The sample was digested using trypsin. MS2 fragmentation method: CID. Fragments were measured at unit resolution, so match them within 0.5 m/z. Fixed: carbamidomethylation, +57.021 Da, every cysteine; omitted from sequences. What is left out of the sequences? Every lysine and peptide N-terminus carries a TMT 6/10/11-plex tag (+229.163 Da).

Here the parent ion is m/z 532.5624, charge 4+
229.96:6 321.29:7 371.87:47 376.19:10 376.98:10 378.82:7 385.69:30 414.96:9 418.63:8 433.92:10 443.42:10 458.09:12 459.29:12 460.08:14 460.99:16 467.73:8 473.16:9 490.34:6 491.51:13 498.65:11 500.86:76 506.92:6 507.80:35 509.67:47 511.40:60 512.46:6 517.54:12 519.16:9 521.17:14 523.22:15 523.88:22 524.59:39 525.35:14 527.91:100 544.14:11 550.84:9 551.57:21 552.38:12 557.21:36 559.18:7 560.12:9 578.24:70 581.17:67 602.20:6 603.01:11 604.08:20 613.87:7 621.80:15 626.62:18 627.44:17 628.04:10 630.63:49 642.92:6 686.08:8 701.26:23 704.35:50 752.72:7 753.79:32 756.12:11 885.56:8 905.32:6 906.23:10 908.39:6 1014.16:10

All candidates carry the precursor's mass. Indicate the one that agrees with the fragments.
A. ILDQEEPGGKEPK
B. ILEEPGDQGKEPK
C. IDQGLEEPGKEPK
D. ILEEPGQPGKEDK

Option: C; peptide: IDQGLEEPGKEPK.

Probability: 99%
Fragment ions:
y6(3+): 371.87
y1: 376.19
b5(2+): 378.82
b6(2+): 443.42
b2 or y8(3+): 458.09
y2: 473.16
b7(2+): 507.80
y6(2+): 557.21
y3: 602.20
y7(2+): 621.80
b6: 885.56